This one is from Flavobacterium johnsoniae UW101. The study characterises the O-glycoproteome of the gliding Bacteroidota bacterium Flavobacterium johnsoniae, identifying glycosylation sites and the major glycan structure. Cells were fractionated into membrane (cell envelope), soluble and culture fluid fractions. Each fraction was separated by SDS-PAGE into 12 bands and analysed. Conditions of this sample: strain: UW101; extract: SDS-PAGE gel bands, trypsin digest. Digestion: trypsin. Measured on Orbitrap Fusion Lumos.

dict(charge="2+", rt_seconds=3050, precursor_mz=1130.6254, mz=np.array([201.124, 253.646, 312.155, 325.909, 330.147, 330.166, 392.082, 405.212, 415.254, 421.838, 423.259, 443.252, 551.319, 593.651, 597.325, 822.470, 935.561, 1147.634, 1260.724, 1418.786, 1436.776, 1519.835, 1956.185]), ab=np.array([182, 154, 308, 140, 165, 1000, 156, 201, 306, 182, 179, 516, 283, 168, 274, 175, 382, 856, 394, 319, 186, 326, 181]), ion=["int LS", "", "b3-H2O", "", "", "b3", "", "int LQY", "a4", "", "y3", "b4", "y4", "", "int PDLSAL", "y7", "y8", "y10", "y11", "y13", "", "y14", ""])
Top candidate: ITDILNATGTLPDLSALQYLK
How sure: 99%
Alternatives: none
Modified residues: none | Elemental formula: C102H170N24O33 | Monoisotopic mass: 2259.2362 Da | Precursor error: +0.0 ppm | Share of listed intensity explained: 81% | Bond coverage: 10 of 20 | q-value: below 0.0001 | Source protein: PKD domain containing protein (Fjoh_0604, A5FMD4) | Protein's organism: Flavobacterium johnsoniae | Observed mass: 2259.236 Da